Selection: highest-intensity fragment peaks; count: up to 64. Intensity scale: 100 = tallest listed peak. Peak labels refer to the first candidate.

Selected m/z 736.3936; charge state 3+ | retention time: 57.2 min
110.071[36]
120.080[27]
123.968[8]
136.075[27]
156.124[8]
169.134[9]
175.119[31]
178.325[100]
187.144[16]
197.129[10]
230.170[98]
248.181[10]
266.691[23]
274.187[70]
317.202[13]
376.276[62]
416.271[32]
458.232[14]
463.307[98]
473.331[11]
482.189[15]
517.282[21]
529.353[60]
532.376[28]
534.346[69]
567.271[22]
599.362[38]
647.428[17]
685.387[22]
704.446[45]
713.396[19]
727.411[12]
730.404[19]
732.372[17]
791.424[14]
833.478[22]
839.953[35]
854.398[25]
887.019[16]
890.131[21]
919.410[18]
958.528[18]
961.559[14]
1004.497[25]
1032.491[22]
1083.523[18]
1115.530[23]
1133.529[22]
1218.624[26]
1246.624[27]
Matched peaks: y1 = 376.276 | y2 = 463.307 | y3 = 534.346 | y4 = 647.428 | y5 = 704.446 | y6 = 833.478 | y7 = 961.559 | b8 = 919.410 | b9 = 1032.491 | b10 = 1133.529 | b10^2 = 567.271 | b11 = 1246.624 | b10-H2O = 1115.530 | a9 = 1004.497 | a11 = 1218.624 | Imm-F = 120.080 | tag ion = 230.170
Rank 1: ATGRPEC(cam)FLTIQEGLASK(tmt) - 0.99
Error: -1.3 ppm
Matched intensity: 44%
Bonds covered: 10 of 17
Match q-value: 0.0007
Precursor neutral mass: 2206.159 Da

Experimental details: Species sampled: Homo sapiens. Sample conditions: material: cultured cells. The digestion used trypsin. Acquired on Orbitrap Fusion Lumos with HCD.